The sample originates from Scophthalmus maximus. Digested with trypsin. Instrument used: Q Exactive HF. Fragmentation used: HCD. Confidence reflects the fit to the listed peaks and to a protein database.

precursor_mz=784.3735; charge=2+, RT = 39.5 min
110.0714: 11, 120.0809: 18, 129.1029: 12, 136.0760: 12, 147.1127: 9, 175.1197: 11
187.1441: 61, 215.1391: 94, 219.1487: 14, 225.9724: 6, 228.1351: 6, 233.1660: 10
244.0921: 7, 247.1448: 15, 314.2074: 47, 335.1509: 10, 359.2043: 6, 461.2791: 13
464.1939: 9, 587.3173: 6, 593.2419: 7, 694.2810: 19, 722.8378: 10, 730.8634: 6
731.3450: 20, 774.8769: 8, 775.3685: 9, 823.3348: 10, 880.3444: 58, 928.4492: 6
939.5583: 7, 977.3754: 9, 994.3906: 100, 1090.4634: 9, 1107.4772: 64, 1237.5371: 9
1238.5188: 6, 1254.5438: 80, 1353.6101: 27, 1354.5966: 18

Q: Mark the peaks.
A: immonium F 120.08; y1 175.12; a2 187.14; b2 215.14; internal VF-CO 219.15; internal LN 228.14; internal VF 247.14; b3 314.21; y2 335.15; b4 461.28; y3 464.19; y4 593.24; y5 694.28; parent-H2O^2+ 775.37; y6 823.33; y7 880.34; y8-NH3 977.38; y8 994.39; y9-NH3 1090.46; y9 1107.48; y10 1254.54; y11 1353.61

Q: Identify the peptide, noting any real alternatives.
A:
  TLVFLNGETEEC[+57.0215]R, probability 0.99